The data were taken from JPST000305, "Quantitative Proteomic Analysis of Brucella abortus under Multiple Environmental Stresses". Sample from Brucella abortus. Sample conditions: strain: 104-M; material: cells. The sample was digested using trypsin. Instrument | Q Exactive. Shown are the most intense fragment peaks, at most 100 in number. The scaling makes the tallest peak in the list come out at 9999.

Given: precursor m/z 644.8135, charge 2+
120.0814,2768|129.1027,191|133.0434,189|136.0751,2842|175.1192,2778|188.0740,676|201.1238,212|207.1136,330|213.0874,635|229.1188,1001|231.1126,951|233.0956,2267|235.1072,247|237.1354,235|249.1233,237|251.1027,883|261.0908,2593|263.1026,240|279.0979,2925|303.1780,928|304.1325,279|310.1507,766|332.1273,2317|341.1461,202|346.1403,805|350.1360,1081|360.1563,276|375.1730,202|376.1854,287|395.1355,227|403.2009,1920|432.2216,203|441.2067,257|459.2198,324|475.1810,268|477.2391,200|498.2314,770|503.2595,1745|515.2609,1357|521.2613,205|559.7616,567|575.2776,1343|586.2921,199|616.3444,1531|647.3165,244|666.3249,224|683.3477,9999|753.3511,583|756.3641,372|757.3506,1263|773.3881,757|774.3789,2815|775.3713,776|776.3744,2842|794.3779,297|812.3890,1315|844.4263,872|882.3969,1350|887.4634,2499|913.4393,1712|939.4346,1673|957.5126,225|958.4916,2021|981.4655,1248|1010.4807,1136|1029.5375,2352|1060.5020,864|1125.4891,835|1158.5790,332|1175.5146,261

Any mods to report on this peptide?
No, there is none to report.

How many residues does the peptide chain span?
The peptide is 11 residues long.

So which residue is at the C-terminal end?
R, arginine.

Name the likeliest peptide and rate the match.
LDFTEPAPQDR (confidence 99%)

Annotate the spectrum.
175.1192: y1 | 515.2609: y4 | 586.2921: y5 | 683.3477: y6 | 812.3890: y7 | 913.4393: y8 | 1060.5020: y9 | 1175.5146: y10 | 229.1188: b2 | 376.1854: b3 | 477.2391: b4 | 774.3789: b7 | 498.2314: y4-NH3 | 666.3249: y6-NH3 | 794.3779: y7-H2O | 459.2198: b4-H2O | 756.3641: b7-H2O | 981.4655: b9-H2O | 201.1238: a2 | 341.1461: internal PQD | 120.0814: imm. F